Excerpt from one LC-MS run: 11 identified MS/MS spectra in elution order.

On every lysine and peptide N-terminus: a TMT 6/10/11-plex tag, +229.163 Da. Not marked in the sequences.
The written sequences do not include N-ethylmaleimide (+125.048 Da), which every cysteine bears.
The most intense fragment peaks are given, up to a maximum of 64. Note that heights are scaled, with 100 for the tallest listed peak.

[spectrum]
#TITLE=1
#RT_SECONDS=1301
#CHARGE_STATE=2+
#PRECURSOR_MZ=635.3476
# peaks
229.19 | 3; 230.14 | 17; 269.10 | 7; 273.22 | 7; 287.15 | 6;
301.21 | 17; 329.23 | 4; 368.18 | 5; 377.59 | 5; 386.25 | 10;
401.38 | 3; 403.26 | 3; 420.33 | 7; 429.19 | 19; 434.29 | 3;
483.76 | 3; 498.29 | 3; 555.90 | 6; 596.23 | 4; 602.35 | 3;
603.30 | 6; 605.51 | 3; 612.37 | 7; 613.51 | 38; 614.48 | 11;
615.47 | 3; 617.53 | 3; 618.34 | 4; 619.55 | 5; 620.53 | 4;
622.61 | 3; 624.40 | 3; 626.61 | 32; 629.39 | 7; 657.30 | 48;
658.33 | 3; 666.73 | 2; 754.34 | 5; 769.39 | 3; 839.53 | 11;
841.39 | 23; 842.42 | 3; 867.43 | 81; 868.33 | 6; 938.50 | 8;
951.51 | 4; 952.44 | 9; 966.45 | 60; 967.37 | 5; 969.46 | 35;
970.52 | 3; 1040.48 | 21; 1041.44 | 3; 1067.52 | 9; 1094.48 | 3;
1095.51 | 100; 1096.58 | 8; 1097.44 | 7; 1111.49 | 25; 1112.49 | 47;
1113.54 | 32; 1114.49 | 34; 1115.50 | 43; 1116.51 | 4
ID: AQCPIVER
Probability: 0.99
Modified residues: only the fixed ones
Elemental formula: C52[13C]4H93N14[15N]O16S
Backbone bonds with an ion: 7 of 7
Order taken from the database: none
Fragment matches:
a1	273.22
y2-NH3	287.15
b1	301.21
y3-NH3	386.25
a2	401.38
y3	403.26
b2	429.19
y4-H2O	498.29
y5-NH3	596.23
y5	613.51
y5 isotope	614.48
p-H2O++	626.61
a3	629.39
b3	657.30
b3 isotope	658.33
b4	754.34
a5	839.53
y6	841.39
y6 isotope	842.42
b5	867.43
b5 isotope	868.33
a6	938.50
y7-H2O	951.51
y7-NH3	952.44
b6	966.45
b6 isotope	967.37
y7	969.46
y7 isotope	970.52
a7	1067.52
b7	1095.51
b7 isotope	1096.58

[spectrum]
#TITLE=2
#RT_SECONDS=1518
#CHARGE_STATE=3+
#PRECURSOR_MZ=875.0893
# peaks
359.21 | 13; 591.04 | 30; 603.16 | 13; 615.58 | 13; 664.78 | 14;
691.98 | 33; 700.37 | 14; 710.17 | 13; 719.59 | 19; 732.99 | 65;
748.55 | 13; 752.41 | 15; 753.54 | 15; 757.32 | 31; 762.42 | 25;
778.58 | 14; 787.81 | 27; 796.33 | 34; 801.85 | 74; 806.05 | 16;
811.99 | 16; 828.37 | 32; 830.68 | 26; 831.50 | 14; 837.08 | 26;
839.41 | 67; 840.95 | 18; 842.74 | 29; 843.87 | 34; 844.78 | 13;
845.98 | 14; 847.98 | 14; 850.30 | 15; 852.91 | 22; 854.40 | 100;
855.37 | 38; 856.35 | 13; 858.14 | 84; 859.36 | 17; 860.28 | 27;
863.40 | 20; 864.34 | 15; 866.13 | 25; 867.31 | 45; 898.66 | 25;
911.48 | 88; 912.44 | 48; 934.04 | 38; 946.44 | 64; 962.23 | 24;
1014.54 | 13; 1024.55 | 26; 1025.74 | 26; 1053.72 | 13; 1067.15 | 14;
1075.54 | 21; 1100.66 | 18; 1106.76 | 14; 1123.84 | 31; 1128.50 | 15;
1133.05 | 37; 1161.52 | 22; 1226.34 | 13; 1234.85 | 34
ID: SGIGTGDEPGPQGLNGEAGPEDPSR
Probability: 0.90
Modified residues: only the fixed ones
Elemental formula: C105[13C]4H172N31[15N]O43
Backbone bonds with an ion: 11 of 24
Order taken from the database: S1-E8, P9-G10, P11-G13, G16-E17, P23-R25
Fragment matches:
y3	359.21
y5	603.16
b13++	691.98
y6	700.37
b14++	748.55
y7	757.32
y15++	762.42
b15-H2O++	796.33
y8	828.37
y17++	839.41
b17++	898.66
b18++	934.04
b8	946.44
y10	1014.54
b21++	1075.54
b10	1100.66
y11	1128.50
b22++	1133.05

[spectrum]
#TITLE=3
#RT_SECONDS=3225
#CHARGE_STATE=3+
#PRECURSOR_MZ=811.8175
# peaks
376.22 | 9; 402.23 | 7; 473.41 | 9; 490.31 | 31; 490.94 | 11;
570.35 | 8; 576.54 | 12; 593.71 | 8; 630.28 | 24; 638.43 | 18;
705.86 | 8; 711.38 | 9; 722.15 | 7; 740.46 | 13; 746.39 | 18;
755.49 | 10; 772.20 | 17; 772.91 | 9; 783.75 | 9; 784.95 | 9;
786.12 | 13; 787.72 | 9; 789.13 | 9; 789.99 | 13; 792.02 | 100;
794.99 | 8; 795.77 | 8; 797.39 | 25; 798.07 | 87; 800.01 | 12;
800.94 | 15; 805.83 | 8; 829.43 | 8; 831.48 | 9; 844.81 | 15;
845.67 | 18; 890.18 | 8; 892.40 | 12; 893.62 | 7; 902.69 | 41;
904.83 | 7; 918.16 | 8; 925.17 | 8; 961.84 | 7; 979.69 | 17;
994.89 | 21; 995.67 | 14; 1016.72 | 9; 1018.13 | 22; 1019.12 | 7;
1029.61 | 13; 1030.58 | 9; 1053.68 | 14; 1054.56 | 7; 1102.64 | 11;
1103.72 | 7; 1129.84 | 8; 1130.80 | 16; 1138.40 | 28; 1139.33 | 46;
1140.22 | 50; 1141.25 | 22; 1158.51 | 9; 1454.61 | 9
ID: SQPGPAYLDTLNTLKK
Probability: 0.90
Modified residues: only the fixed ones
Elemental formula: C102[13C]12H188N23[15N]3O31
Backbone bonds with an ion: 4 of 15
Order taken from the database: S1-G4, P5-D9, L11-K15
Fragment matches:
y1	376.22
b10++	630.28
y7++	638.43
p-H2O+++	805.83
y12++	918.16
b15++	1029.61
b9	1158.51

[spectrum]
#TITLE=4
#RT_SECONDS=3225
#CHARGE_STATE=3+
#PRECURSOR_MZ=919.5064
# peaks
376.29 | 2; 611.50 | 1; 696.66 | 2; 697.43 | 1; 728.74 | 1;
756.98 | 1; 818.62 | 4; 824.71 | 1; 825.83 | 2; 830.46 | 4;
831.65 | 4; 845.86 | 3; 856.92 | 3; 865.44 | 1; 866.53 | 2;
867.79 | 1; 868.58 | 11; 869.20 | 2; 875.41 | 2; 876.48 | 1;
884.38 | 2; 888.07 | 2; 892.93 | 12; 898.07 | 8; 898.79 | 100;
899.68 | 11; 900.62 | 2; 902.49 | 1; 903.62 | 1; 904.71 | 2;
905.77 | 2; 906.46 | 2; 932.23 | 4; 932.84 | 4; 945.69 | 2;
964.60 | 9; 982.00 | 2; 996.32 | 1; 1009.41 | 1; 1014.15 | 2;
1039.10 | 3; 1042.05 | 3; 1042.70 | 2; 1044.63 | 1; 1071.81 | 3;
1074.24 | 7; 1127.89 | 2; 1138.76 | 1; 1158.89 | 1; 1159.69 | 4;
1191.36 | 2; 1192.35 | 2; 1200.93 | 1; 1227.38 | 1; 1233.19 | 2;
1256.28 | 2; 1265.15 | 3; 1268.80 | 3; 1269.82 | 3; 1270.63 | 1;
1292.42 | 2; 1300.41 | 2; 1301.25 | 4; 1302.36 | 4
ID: FSM(+15.99)PGFKGEGAEVDVNLQK
Probability: 0.90
Modified residues: oxidation on M3
Elemental formula: C115[13C]12H201N26[15N]3O36S
Backbone bonds with an ion: 3 of 18
Order taken from the database: F1-K7, G8-E12, V13-D14, V15-K19
Fragment matches:
y5	830.46
b12++	856.92
b7	1269.82
b7 isotope	1270.63

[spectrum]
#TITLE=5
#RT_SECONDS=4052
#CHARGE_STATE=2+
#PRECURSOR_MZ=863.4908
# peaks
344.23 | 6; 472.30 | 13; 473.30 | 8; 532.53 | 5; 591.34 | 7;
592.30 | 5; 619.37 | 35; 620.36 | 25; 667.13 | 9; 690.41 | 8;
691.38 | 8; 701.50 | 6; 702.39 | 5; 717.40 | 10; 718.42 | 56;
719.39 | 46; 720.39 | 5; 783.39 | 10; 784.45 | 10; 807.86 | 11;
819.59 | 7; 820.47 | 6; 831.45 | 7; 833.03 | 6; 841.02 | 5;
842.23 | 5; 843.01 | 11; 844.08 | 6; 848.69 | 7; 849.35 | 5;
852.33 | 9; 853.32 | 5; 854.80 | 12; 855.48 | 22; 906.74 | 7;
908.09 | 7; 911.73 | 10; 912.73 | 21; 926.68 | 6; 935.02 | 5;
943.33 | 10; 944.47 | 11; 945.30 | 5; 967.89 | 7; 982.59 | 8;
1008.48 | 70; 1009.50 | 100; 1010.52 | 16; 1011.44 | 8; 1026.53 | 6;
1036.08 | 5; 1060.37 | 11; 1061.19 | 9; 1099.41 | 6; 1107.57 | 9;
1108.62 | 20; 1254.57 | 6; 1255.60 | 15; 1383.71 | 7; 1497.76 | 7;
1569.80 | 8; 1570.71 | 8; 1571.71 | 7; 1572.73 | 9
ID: NQFVPGAPLMGPLR
Probability: 0.99
Modified residues: only the fixed ones
Elemental formula: C76[13C]4H129N20[15N]O19S
Backbone bonds with an ion: 6 of 13
Order taken from the database: G6-A7, P8-R14
Fragment matches:
b1	344.23
b2	472.30
a3	591.34
b3	619.37
a4	690.41
b4-NH3	701.50
b4	718.42
y7	783.39
p-H2O++	854.80
b6-NH3	855.48
y9	911.73
b7-NH3	926.68
b7	943.33
y10	1008.48
y11	1107.57
y12	1254.57

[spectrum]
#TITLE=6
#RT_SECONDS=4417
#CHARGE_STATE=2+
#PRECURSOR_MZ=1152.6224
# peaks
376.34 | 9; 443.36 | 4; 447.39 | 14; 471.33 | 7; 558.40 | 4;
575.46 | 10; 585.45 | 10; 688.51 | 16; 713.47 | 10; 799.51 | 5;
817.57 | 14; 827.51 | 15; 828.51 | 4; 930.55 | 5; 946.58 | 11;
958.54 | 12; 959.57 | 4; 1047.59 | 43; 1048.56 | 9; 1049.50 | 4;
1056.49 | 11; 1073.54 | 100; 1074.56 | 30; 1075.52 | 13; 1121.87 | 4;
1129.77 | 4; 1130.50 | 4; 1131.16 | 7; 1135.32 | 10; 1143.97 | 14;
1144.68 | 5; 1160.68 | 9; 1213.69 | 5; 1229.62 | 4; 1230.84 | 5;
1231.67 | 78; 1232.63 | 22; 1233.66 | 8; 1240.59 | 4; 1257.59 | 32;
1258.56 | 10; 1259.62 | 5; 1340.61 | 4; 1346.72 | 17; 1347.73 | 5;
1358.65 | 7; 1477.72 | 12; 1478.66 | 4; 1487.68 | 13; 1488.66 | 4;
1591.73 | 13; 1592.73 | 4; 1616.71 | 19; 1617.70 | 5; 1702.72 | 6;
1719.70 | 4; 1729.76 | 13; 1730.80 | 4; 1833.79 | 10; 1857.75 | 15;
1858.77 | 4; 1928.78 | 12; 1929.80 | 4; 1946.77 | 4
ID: AGLNQNMDAITEELQAK
Probability: 0.99
Modified residues: only the fixed ones
Elemental formula: C92[13C]8H168N24[15N]2O33S
Backbone bonds with an ion: 14 of 16
Order taken from the database: A1-L3
Fragment matches:
y1	376.34
a3	443.36
y2	447.39
b3	471.33
y3-NH3	558.40
y3	575.46
b4	585.45
y4	688.51
b5	713.47
y5	817.57
b6	827.51
b6 isotope	828.51
a7	930.55
y6	946.58
b7	958.54
b7 isotope	959.57
y7	1047.59
y7 isotope	1048.56
b8-NH3	1056.49
b8	1073.54
b8 isotope	1074.56
b9	1144.68
y8	1160.68
y9-H2O	1213.69
a10	1229.62
y9	1231.67
y9 isotope	1232.63
b10-NH3	1240.59
b10	1257.59
b10 isotope	1258.56
b11-H2O	1340.61
y10	1346.72
y10 isotope	1347.73
b11	1358.65
y11	1477.72
y11 isotope	1478.66
b12	1487.68
b12 isotope	1488.66
y12	1591.73
y12 isotope	1592.73
b13	1616.71
b13 isotope	1617.70
y13-NH3	1702.72
y13	1719.70
b14	1729.76
b14 isotope	1730.80
y14	1833.79
b15	1857.75
b15 isotope	1858.77
b16	1928.78
b16 isotope	1929.80

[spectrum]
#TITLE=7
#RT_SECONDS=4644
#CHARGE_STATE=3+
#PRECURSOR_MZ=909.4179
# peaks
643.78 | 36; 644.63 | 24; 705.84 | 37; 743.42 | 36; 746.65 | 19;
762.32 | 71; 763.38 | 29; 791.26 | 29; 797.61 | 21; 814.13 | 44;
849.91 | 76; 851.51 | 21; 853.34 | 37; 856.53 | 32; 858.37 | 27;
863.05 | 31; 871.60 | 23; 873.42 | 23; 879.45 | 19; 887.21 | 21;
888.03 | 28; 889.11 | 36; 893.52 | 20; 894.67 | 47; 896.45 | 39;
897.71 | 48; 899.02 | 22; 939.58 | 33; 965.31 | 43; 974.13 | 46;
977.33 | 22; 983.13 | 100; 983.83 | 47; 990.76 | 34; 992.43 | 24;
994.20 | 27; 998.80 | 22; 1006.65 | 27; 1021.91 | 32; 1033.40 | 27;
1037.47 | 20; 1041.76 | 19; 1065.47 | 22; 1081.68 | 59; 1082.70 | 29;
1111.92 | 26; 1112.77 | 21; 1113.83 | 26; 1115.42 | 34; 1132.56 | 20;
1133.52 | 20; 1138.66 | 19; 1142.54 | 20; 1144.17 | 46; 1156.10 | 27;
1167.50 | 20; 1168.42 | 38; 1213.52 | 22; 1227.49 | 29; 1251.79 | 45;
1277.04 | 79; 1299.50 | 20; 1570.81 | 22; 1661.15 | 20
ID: DAEVVLCGGTESM(+15.99)SQSPYCVR
Probability: 0.90
Modified residues: oxidation on M13
Elemental formula: C111[13C]4H181N28[15N]O41S3
Backbone bonds with an ion: 10 of 20
Order taken from the database: D1-A2, E3-V4, C7-T10, E11-S14, P17-C19
Fragment matches:
b5	743.42
y5	762.32
y5 isotope	763.38
b6	856.53
b15++	939.58
b16-H2O++	974.13
y7	977.33
b16++	983.13
y16++	992.43
y17++	1041.76
y19++	1156.10
b19++	1227.49
b20++	1277.04
b10	1299.50

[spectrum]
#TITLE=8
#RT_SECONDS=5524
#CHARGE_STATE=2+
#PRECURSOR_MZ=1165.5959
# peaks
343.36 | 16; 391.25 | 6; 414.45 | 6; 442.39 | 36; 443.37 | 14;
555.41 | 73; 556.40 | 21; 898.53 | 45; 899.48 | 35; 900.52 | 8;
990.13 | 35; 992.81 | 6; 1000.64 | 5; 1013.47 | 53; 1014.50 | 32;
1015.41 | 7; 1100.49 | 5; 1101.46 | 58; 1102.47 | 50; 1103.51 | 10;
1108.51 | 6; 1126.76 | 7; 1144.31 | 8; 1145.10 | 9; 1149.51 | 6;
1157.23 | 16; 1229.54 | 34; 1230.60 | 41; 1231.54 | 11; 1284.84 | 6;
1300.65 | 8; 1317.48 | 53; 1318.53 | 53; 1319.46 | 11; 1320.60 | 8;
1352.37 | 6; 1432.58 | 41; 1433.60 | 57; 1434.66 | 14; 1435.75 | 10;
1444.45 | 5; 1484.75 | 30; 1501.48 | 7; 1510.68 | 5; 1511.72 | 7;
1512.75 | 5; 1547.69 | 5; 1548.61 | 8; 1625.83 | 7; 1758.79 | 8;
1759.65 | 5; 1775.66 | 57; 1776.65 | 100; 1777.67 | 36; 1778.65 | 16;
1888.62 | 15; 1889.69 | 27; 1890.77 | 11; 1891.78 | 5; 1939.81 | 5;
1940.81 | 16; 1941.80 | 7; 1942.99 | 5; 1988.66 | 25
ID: LVLPMDDSEPALNSLDDTR
Probability: 0.99
Modified residues: only the fixed ones
Elemental formula: C96[13C]4H165N24[15N]O36S
Backbone bonds with an ion: 10 of 18
Order taken from the database: P4-M5, P10-L12, N13-D16, D17-R19
Fragment matches:
b1	343.36
y3	391.25
a2	414.45
b2	442.39
b2 isotope	443.37
b3	555.41
b3 isotope	556.40
b6	898.53
b7	1013.47
b7 isotope	1014.50
b8	1100.49
y10	1101.46
y10 isotope	1102.47
b9	1229.54
y11	1230.60
y11 isotope	1231.54
y12-NH3	1300.65
y12	1317.48
y12 isotope	1318.53
y13	1432.58
b12	1510.68
y14	1547.69
y16-NH3	1758.79
y16-NH3 isotope	1759.65
y16	1775.66
y17	1888.62
b16	1939.81

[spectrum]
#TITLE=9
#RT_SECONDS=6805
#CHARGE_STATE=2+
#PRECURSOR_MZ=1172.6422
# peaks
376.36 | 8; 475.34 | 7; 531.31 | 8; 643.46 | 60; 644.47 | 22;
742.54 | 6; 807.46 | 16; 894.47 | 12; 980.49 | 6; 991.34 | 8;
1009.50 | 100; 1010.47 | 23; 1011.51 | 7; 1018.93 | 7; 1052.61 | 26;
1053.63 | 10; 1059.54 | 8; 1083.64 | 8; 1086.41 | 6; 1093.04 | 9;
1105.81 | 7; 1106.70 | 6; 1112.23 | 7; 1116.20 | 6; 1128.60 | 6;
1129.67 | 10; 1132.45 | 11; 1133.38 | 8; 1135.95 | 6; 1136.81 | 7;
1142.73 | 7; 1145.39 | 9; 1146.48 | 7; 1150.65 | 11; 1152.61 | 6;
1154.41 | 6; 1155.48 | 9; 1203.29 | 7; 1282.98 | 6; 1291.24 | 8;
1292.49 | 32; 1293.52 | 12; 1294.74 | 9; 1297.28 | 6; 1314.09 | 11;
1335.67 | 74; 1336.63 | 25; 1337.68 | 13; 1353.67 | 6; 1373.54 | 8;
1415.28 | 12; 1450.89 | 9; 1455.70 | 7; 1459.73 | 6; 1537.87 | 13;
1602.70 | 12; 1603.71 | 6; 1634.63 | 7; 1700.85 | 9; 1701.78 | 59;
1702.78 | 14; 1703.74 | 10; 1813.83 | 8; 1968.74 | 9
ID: GMILYSDPADYFVPAVK
Probability: 0.99
Modified residues: only the fixed ones
Elemental formula: C105[13C]8H172N20[15N]2O29S
Backbone bonds with an ion: 11 of 16
Order taken from the database: G1-I3, P8-D10, P14-A15
Fragment matches:
y1	376.36
y2	475.34
b3	531.31
y4	643.46
y5	742.54
b5	807.46
b6	894.47
b7	1009.50
b7 isotope	1010.47
y7	1052.61
y7 isotope	1053.63
y8-NH3	1150.65
b10	1292.49
b10 isotope	1293.52
y10	1335.67
y10 isotope	1336.63
y11	1450.89
b11	1455.70
y12	1537.87
b12	1602.70
b12 isotope	1603.71
y13	1700.85
b13	1701.78
b13 isotope	1702.78
y14	1813.83

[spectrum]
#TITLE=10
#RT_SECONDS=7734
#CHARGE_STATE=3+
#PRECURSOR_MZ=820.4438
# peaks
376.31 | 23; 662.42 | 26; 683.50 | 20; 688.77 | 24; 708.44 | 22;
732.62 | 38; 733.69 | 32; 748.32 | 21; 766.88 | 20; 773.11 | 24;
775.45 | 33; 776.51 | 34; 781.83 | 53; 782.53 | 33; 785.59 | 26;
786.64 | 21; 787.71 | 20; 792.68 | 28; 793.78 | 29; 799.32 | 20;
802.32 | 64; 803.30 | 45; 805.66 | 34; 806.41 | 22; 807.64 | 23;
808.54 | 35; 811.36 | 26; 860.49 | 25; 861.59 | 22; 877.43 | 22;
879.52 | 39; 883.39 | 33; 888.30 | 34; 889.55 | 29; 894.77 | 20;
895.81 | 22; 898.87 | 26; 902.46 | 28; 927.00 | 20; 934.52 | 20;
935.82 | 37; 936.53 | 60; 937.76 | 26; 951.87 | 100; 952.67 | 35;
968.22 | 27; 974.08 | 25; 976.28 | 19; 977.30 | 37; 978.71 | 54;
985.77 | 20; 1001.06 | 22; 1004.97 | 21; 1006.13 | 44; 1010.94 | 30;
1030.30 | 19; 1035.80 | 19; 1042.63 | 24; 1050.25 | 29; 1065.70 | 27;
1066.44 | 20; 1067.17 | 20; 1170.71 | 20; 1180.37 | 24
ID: VLQLPVVSGTCECFQK
Probability: 0.90
Modified residues: only the fixed ones
Elemental formula: C105[13C]8H181N23[15N]2O31S2
Backbone bonds with an ion: 5 of 15
Order taken from the database: L2-L4, P5-S8, G9-E12, C13-Q15
Fragment matches:
y1	376.31
b4	683.50
y4	879.52
b7 or b14++	978.71
b15++	1042.63
b8	1065.70
y15++	1066.44

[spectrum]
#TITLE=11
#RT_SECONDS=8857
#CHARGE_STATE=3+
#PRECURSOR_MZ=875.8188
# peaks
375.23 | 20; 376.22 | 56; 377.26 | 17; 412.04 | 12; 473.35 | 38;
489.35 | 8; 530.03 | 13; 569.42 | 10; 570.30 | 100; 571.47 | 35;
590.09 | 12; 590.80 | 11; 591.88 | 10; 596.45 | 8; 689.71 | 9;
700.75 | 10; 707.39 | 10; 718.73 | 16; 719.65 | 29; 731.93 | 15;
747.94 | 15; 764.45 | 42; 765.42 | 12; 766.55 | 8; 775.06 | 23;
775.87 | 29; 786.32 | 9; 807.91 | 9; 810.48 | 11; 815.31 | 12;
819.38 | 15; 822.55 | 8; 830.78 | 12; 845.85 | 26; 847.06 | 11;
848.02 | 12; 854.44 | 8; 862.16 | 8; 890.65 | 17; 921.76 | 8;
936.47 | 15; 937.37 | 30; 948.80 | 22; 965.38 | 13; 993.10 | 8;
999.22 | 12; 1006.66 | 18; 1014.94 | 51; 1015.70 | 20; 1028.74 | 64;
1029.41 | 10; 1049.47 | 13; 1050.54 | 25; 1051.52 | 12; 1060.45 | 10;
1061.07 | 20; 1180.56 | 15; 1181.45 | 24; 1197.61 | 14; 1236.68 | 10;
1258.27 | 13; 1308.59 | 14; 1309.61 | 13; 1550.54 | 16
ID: FEAMLDLMQQLQALGHPPK
Probability: 0.99
Modified residues: only the fixed ones
Elemental formula: C113[13C]8H195N27[15N]2O31S2
Backbone bonds with an ion: 11 of 18
Order taken from the database: F1-E2, A3-D6, Q10-L11, Q12-L14
Fragment matches:
y1	376.22
y2	473.35
b2-NH3	489.35
y3	570.30
y3 isotope	571.47
y4	707.39
y5	764.45
y5 isotope	765.42
b11++	775.87
b6	936.47
b16++	1028.74
b7	1049.47
y17++	1061.07
b8	1180.56
b9	1308.59
b9 isotope	1309.61

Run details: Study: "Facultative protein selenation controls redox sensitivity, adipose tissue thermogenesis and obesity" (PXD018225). Taxon: Mus musculus. Digestion of the proteins employed trypsin. Run on LTQ Orbitrap Velos, fragmented with CID. MS2 resolution: low (0.5 m/z tolerance).